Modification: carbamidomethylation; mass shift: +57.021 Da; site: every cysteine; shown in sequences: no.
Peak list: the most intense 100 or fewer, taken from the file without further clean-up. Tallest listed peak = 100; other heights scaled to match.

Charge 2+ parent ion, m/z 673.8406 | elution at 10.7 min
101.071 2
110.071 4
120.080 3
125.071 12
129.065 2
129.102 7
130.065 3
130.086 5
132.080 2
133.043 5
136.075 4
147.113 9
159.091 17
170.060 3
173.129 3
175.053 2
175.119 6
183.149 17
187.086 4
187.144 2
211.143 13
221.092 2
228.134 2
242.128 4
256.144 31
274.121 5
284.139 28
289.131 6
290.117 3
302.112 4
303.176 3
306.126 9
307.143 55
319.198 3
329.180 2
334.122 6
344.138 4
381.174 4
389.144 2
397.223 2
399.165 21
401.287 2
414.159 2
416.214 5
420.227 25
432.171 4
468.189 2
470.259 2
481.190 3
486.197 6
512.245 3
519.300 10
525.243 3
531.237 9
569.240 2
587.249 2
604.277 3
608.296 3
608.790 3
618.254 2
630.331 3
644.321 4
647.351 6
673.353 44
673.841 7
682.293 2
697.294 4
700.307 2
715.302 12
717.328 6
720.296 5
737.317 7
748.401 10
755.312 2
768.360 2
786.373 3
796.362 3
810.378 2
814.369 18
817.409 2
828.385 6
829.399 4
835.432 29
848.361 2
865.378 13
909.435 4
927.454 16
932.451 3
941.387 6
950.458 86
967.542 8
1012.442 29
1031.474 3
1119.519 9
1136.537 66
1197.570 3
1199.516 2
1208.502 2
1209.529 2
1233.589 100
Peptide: IPWDSTQVICK (high)
Mods: only the fixed ones
Theoretical neutral mass: 1345.6700 Da
Precursor error: -2.5 ppm
Neutral mass: 1345.667 Da
Order not fixed by the main ion series: none
Assignments:
| m/z | ion |
|---|---|
| 101.071 | Imm-Q |
| 129.102 | y1-H2O |
| 130.086 | y1-NH3 |
| 133.043 | Imm-C(cam) |
| 147.113 | y1 |
| 159.091 | Imm-W |
| 183.149 | a2 |
| 211.143 | b2 |
| 228.134 | QV internal |
| 256.144 | PW-CO internal |
| 274.121 | IC internal |
| 284.139 | PW internal |
| 289.131 | y2-H2O |
| 290.117 | y2-NH3 |
| 302.112 | WD internal |
| 307.143 | y2 |
| 329.180 | TQV internal |
| 389.144 | WDS internal |
| 397.223 | b3 |
| 399.165 | PWD internal |
| 416.214 | STQV internal |
| 420.227 | y3 |
| 432.171 | DSTQ internal |
| 486.197 | PWDS internal |
| 512.245 | b4 |
| 519.300 | y4 |
| 587.249 | PWDST internal |
| 608.296 | y10-H2O²⁺ |
| 608.790 | y10-NH3²⁺ |
| 630.331 | y5-NH3 |
| 647.351 | y5 |
| 673.841 | p²⁺ |
| 715.302 | PWDSTQ internal |
| 748.401 | y6 |
| 810.378 | b7-H2O |
| 828.385 | b7 |
| 835.432 | y7 |
| 909.435 | b8-H2O |
| 927.454 | b8 |
| 932.451 | y8-H2O |
| 950.458 | y8 |
| 1119.519 | y9-NH3 |
| 1136.537 | y9 |
| 1233.589 | y10 |

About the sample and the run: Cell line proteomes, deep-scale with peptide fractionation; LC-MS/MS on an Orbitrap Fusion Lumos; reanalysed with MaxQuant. Proteolysis was carried out with trypsin. Recorded on Orbitrap Fusion Lumos.